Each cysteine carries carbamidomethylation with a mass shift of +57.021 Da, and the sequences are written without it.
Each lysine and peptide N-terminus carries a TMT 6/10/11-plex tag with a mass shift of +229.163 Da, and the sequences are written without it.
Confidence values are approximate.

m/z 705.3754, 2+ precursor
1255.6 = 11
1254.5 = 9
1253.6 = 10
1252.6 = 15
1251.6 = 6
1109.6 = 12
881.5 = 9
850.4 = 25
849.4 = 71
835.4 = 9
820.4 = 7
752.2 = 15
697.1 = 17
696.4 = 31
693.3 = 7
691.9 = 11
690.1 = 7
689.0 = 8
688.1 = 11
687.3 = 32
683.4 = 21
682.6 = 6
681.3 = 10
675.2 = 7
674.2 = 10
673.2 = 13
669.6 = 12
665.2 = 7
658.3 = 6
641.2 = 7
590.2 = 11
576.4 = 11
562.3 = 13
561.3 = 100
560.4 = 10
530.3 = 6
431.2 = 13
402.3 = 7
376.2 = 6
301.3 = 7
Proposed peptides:
* ATTSGSN(deam)SISVR [low]
Measured neutral mass: 1408.736 Da
Identified fragments:
ion	m/z
b1	301.3
b2	402.3
y5	561.3
b4	590.2
y6-H2O	658.3
p-H2O^2	696.4
y8	820.4
b7	849.4
b7 M+1	850.4
y11	1109.6

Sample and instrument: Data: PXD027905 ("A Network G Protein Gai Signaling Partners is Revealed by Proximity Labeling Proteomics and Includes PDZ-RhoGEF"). Taxon: Homo sapiens. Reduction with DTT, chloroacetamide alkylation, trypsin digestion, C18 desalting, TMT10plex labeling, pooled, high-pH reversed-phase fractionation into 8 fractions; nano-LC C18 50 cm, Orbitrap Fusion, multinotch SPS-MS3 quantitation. Protease for the digest: trypsin. How were the spectra acquired? On Orbitrap Fusion, using CID. MS2 resolution: low (0.5 m/z tolerance).